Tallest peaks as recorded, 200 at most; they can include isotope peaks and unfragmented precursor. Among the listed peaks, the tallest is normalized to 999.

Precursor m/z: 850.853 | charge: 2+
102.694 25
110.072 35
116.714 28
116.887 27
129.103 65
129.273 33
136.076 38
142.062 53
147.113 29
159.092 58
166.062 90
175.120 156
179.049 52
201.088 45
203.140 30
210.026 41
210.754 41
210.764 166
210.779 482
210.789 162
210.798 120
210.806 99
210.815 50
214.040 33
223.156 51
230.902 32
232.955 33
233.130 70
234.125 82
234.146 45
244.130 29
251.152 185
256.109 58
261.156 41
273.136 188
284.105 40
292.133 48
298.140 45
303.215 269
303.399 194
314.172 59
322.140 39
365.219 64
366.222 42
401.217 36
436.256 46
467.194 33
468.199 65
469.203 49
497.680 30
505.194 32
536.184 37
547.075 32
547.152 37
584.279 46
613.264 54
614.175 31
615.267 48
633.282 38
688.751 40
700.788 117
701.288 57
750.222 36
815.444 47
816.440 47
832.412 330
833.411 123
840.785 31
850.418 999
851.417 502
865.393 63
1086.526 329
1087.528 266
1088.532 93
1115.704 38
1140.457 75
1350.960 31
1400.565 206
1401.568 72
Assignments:
mz,ion
1400.565,y12
273.136,a2
700.788,y12 2+
1140.457,y10
1401.568,y12 M+1
129.103,y1-H2O
865.393,y8
159.092,imm(W)
701.288,y12 2+ M+1
584.279,y5
261.156,y2
284.105,b2-NH3
136.076,imm(Y)
110.072,imm(H)
244.130,y2-NH3
147.113,y1
Potential peptides:
1. NWPYC(cam)DGSHGEHNK, probability 0.90
Elemental formula: C72H97N23O24S
Bonds covered: 6 of 13
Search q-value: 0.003
Neutral mass: 1699.691 Da
Residues the ladder does not order: N1-W2, P3-Y4, C5-D6, G7-H9, G10-H12

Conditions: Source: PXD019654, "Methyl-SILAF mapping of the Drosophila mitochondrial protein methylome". The sample was taken from Drosophila melanogaster. Proteins were proteolysed with trypsin. These are HCD spectra.